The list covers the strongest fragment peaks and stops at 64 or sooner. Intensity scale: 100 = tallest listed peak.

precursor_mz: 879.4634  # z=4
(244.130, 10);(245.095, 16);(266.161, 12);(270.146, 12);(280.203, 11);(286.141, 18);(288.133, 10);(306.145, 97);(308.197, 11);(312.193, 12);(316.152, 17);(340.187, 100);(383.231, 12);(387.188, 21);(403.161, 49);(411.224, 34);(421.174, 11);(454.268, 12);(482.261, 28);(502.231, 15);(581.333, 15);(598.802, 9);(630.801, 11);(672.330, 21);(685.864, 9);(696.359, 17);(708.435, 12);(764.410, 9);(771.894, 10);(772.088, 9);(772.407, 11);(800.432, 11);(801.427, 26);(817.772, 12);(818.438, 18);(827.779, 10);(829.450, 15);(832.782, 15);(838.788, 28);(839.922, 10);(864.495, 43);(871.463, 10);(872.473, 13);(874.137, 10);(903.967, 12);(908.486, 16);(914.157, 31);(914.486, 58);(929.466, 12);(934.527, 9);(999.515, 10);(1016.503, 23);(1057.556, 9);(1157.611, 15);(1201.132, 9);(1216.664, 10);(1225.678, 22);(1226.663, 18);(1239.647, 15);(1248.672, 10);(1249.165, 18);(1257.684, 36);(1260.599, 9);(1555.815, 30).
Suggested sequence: GVKGTNDKESPM(+15.99)PAIHKPPISLSLPELAAVDTW, very likely
Elemental formula: C157H252N40O49S
Calculated mass: 3513.8178 Da
Intensity explained: 68%
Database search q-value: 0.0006
Species: Nitrospira moscoviensis
Observed mass: 3513.824 Da
Residues the ladder does not order: G1-D7, P13-H16, P18-I20, S21-L22, P25-E26, L27-V30, T32-W33
Peaks accounted for: internal LPE at 340.187; y2 at 306.145; b26 3+ isotope at 914.486; y3-H2O at 403.161; b24 2+ at 1257.684; internal PELA at 411.224; b26 3+ at 914.157; b24 3+ at 838.788; internal PELAA at 482.261; y22 3+ at 801.427; b10 at 1016.503; internal AVDT at 387.188; b7 at 672.330; b24-NH3 2+ at 1249.165; internal AVD at 286.141; internal VDT at 316.152; internal PM(+15.99) at 245.095; y4-H2O at 502.231; internal PELAAV at 581.333; b22 2+ at 1157.611; b9 at 929.466; b6-H2O 2+ at 270.146; b17 2+ at 903.967; internal HK at 266.161; internal PPI at 308.197; b8 at 800.432; b12 2+ at 630.801; y3 at 421.174; b16 2+ at 839.922; internal DK at 244.130; y2-H2O at 288.133; b24-H2O 2+ at 1248.672; b12 at 1260.599; b22 3+ at 772.088; b23 2+ at 1201.132; b20 2+ at 1057.556

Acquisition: Organism(s): Nitrospira moscoviensis. Sample details: strain: M-1; genome: NZ_CP011801.1; material: cells; medium: NOB mineral salts medium with nitrite; setting: membrane bioreactor, steady state; extract: membrane protein fraction (DDM solubilised). Digestion enzyme: chymotrypsin. Source instrument: Q Exactive.